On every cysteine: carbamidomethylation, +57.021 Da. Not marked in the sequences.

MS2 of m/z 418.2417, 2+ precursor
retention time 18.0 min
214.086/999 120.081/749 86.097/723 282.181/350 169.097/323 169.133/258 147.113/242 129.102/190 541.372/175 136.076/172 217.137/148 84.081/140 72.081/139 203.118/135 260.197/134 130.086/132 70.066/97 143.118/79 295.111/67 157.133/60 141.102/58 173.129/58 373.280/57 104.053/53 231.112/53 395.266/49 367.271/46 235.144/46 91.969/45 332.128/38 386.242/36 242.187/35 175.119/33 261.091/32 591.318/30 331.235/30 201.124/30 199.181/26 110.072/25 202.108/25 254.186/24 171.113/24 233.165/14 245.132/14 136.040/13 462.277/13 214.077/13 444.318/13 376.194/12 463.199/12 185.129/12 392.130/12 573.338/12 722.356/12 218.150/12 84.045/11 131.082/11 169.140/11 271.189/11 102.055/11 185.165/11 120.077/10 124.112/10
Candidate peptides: {"FM[Oxidation]PAILK": 0.98}
PTMs: oxidation on M2; Molecular formula: C40H66N8O9S; Precursor error: +1.8 ppm; Residues whose order the peaks leave open: F1-M2
Peaks accounted for:
ion	m/z
immonium P	70.066
immonium K-NH3	84.081
immonium L/I	86.097
immonium M	104.053
immonium F	120.081
y1-H2O	129.102
y1-NH3	130.086
y1	147.113
b2-CH4SO	231.112
y2-H2O	242.187
y2	260.197
y5^2+	271.189
int. PAI	282.181
b2	295.111
y3	373.280
prec-CH4SO^2+	386.242
int. PAIL	395.266
y4	444.318
b4	463.199
y5	541.372

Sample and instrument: Digest: trypsin. The instrument was Q Exactive, and the fragmentation method was HCD.